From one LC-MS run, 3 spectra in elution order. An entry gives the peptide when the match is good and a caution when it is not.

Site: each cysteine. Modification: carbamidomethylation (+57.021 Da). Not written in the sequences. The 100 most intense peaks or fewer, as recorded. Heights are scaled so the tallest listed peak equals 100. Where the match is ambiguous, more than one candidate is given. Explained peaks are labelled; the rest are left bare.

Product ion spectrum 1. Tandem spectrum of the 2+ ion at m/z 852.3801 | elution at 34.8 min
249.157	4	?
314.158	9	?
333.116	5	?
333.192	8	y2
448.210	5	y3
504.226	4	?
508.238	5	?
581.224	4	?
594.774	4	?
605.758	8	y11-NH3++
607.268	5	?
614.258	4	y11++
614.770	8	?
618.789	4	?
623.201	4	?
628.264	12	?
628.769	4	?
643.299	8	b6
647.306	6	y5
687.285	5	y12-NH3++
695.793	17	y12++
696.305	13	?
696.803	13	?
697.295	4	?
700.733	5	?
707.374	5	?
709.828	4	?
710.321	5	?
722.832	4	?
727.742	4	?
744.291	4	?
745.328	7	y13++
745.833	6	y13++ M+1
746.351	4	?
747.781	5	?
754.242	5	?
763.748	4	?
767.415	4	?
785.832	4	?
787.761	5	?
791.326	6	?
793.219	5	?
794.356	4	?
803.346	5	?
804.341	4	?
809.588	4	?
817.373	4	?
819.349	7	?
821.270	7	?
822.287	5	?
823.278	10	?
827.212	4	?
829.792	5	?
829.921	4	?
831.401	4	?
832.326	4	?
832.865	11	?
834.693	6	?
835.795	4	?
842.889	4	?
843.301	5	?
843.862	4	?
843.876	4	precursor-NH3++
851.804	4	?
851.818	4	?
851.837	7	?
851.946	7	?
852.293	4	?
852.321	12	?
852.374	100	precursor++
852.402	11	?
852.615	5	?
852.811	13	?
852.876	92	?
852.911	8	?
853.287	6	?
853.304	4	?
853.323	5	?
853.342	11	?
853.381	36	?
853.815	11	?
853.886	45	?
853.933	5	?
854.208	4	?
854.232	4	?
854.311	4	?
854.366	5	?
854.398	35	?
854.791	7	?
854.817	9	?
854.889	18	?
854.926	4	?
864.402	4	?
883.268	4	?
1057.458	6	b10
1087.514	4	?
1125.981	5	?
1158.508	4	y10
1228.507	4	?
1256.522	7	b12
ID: VDVYS[Dehydrated]PGDNQAQDWK (moderate, 70%); VD[Dehydrated]VYSPGDNQAQDWK (very low, 10%); VDVYSPGD[Dehydrated]NQAQDWK (very low, 5%); something else (very low, 15%)
These differ only in where the modification sits.

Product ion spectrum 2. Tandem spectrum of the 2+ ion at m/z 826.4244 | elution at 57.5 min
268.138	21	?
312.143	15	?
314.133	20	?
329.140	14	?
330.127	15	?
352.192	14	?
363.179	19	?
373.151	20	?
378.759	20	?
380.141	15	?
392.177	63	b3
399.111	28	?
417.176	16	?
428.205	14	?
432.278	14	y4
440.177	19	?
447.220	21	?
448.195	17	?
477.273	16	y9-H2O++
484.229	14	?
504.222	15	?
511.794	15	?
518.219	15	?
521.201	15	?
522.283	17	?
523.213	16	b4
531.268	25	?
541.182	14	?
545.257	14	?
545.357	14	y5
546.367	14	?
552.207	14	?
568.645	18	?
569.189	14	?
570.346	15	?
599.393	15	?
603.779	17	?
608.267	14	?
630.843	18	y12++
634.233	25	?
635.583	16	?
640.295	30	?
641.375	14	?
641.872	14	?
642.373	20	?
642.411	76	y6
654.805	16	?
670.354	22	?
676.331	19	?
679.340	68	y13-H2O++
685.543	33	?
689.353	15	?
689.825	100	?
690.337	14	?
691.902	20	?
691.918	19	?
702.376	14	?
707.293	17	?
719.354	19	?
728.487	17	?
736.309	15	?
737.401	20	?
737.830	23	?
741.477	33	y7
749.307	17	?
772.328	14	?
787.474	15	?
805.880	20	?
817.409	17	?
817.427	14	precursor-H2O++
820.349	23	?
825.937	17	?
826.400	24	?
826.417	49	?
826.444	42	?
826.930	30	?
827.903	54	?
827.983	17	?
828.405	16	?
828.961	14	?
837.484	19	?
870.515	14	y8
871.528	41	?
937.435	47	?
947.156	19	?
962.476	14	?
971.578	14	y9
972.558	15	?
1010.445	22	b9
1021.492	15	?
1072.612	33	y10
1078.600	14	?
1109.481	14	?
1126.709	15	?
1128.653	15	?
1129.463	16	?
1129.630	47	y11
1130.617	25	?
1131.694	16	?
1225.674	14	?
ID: YLDMGTTQ[Deamidated]VPLATLK (very high, 99%)
Matched intensity: 21% | Bond coverage: 9 of 14

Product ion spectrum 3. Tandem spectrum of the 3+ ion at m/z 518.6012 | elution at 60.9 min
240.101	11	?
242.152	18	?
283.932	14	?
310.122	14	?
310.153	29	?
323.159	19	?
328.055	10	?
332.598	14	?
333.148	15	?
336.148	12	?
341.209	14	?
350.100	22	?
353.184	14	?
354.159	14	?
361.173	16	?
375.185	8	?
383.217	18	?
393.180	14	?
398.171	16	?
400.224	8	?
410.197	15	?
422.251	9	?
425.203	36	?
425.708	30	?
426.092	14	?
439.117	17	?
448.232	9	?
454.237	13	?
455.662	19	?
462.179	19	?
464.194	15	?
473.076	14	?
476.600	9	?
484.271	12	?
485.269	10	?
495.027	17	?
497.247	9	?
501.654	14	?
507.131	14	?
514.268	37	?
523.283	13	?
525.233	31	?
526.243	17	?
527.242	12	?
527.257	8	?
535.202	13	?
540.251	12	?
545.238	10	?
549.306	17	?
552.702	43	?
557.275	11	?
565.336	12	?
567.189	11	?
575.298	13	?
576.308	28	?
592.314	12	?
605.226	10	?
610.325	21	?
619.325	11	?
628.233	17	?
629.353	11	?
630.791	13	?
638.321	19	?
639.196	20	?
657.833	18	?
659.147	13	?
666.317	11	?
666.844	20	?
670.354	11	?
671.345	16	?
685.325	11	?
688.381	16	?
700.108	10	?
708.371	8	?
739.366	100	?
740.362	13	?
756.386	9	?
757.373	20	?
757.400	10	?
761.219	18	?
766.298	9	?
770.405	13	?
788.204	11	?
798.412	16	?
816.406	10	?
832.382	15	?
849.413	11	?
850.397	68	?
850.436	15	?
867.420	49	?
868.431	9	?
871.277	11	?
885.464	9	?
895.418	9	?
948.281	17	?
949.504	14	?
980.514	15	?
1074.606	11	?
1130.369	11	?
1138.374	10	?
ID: unidentified

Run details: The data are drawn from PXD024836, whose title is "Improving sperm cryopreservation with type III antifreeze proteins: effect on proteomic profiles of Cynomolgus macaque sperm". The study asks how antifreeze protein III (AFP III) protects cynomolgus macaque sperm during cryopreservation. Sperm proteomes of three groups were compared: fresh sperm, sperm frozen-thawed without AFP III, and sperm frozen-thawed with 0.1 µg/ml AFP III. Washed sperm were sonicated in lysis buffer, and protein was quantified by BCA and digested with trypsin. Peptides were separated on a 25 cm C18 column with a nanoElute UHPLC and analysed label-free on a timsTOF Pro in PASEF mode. Sample details: organism: Macaca fascicularis; material: sperm. Peptides were generated by digestion with trypsin. Acquisition was done on timsTOF Pro.